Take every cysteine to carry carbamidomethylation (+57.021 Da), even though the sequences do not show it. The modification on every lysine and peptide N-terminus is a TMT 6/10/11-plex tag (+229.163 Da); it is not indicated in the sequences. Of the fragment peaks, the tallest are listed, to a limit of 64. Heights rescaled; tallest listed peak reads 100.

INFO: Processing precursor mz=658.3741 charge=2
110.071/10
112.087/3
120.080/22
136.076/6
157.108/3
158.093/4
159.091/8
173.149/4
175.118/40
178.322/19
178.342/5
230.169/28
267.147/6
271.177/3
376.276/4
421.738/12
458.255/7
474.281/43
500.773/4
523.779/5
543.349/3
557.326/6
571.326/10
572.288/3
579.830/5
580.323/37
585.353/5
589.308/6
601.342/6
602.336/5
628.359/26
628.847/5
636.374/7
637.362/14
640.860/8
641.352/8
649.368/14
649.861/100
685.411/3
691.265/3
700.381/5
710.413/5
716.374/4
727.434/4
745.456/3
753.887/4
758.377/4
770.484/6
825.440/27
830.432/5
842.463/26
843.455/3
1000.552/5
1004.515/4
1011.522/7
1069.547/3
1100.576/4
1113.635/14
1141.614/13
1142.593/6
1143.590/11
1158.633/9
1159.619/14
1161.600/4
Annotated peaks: 112.087 is immonium R-NH3, 157.108 is y1-H2O+, 158.093 is y1-NH3+, 159.091 is immonium W, 175.118 is y1+, 230.169 is whole tag, 271.177 is y2-NH3+, 421.738 is b5++, 458.255 is b2+, 474.281 is y3+, 543.349 is a3+, 571.326 is b7++, 572.288 is y4-NH3+, 589.308 is y4+, 649.368 is parent-H2O++, 649.861 is parent-NH3++, 710.413 is b4-NH3+, 727.434 is b4+, 825.440 is b5-NH3+, 842.463 is b5+, 1011.522 is b6-NH3+, 1113.635 is a7+, 1141.614 is b7+
Possible peptides:
1. NNLRDWLR - 0.85
Theoretical neutral mass: 1314.7360 Da | Matched intensity: 55% | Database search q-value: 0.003 | Order not fixed by the main ion series: N1-N2, L3-R4, W6-L7

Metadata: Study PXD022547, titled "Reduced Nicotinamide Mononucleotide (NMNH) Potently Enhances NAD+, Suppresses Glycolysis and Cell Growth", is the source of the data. The sample under study is from Homo sapiens. The proteins underwent trypsin digestion. MS instrument: Orbitrap Fusion Lumos | fragmentation: HCD.